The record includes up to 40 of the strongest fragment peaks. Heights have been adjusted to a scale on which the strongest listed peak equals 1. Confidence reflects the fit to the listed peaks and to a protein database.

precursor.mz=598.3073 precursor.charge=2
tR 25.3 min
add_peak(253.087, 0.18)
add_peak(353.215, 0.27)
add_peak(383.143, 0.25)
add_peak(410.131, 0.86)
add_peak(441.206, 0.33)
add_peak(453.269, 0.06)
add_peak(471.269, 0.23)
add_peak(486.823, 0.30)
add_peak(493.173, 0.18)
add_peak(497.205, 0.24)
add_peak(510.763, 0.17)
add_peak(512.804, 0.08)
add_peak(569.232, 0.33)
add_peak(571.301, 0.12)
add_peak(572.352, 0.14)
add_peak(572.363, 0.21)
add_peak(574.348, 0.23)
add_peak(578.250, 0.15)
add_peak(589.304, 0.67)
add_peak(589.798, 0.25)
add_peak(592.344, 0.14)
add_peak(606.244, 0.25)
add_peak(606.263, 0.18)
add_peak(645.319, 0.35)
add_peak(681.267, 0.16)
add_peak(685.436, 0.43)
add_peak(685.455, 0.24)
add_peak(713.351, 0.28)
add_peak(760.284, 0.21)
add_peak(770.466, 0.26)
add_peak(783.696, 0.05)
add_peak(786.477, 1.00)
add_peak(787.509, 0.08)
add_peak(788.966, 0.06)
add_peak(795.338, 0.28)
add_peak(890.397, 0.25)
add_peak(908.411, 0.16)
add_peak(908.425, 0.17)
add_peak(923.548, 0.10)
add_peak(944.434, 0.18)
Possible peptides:
* [Formyl]-EDHTLGNLIR (strong, 85%)
* something else (very weak, 15%)
PTMs: formylation on the N-terminus | Elemental formula: C50H82N16O18 | Monoisotopic mass: 1194.5993 Da | Source protein: DNA-directed RNA polymerase II subunit RPB11 (RPB11, P38902) | Neutral mass: 1194.600 Da | Order taken from the database: E1-D2, G6-L8, I9-R10
Fragment matches:
add_peak(253.087, 0.18) = ?
add_peak(353.215, 0.27) = ?
add_peak(383.143, 0.25) = ?
add_peak(410.131, 0.86) = b3
add_peak(441.206, 0.33) = ?
add_peak(453.269, 0.06) = y8-18^2+
add_peak(471.269, 0.23) = ?
add_peak(486.823, 0.30) = ?
add_peak(493.173, 0.18) = b4-18
add_peak(497.205, 0.24) = ?
add_peak(510.763, 0.17) = ?
add_peak(512.804, 0.08) = ?
add_peak(569.232, 0.33) = ?
add_peak(571.301, 0.12) = ?
add_peak(572.352, 0.14) = y5
add_peak(572.363, 0.21) = ?
add_peak(574.348, 0.23) = ?
add_peak(578.250, 0.15) = ?
add_peak(589.304, 0.67) = parent-18^2+
add_peak(589.798, 0.25) = parent-17^2+
add_peak(592.344, 0.14) = ?
add_peak(606.244, 0.25) = ?
add_peak(606.263, 0.18) = ?
add_peak(645.319, 0.35) = ?
add_peak(681.267, 0.16) = ?
add_peak(685.436, 0.43) = y6
add_peak(685.455, 0.24) = ?
add_peak(713.351, 0.28) = ?
add_peak(760.284, 0.21) = ?
add_peak(770.466, 0.26) = ?
add_peak(783.696, 0.05) = ?
add_peak(786.477, 1.00) = y7
add_peak(787.509, 0.08) = ?
add_peak(788.966, 0.06) = ?
add_peak(795.338, 0.28) = ?
add_peak(890.397, 0.25) = b8-18
add_peak(908.411, 0.16) = b8
add_peak(908.425, 0.17) = ?
add_peak(923.548, 0.10) = y8
add_peak(944.434, 0.18) = ?

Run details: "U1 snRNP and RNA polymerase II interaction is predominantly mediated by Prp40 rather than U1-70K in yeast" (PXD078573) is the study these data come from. The sample was obtained from Saccharomyces cerevisiae. Sample details: material: purified pol II–Prp40 FF4-6 complex; extract: size-exclusion enriched crosslinked peptides. enzyme=trypsin. The spectra were recorded on timsTOF SCP.